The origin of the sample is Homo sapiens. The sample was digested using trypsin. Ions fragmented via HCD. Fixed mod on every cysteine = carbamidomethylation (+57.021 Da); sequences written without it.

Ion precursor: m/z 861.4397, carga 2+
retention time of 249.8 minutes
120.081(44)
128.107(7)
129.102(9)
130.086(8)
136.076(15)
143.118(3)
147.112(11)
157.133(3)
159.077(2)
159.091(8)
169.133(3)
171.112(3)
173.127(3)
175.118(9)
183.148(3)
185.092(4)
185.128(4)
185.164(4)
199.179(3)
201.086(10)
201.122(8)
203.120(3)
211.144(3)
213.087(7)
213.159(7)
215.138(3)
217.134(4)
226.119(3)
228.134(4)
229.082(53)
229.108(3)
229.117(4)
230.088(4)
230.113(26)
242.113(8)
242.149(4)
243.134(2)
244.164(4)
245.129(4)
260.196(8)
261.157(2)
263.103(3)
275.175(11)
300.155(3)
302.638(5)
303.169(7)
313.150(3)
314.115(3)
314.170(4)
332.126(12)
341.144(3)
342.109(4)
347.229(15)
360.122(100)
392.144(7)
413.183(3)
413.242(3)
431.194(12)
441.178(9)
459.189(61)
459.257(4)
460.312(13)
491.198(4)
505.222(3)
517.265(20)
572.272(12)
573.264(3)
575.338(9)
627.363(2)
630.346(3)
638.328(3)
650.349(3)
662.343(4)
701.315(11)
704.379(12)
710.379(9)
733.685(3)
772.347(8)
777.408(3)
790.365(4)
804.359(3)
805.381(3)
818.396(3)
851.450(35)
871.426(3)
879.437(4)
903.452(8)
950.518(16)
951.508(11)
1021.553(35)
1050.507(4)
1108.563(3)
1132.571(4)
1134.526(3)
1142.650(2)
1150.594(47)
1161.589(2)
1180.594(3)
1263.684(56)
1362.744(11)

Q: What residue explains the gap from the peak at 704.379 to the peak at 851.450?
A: A residue mass of 147.068, that of phenylalanine (F), matches the observed gap of 147.071.

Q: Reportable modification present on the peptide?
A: Yes, record acetylation on the N-terminus.

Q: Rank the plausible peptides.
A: [Acetyl]-ADMVIEAVFEDLSLK
Probability: 99%
Alternatives: none

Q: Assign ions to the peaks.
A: imm. F = 120.08; y1-H2O = 129.10; y1-NH3 = 130.09; internal AV-CO = 143.12; y1 = 147.11; internal AV = 171.11; internal LS-CO = 173.13; internal VI-CO = 185.16; a2 = 201.09; internal LS = 201.12; internal VI = 213.16; internal IE-CO = 215.14; b2 = 229.08; internal DL = 229.12; internal IE = 243.13; y2 = 260.20; internal EAV = 300.16; internal IEA = 314.17; a3 = 332.13; b3-H2O = 342.11; y3 = 347.23; b3 = 360.12; internal FED = 392.14; a4 = 431.19; b4-H2O = 441.18; b4 = 459.19; y4 = 460.31; b5 = 572.27; y5 = 575.34; b6 = 701.32; y6 = 704.38; b7 = 772.35; y7 = 851.45; b8 = 871.43; y8 = 950.52; y9 = 1021.55; y10 = 1150.59; y11 = 1263.68; y12 = 1362.74

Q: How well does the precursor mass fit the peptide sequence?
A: theoretical_mz=861.4369; error=+3.2 ppm.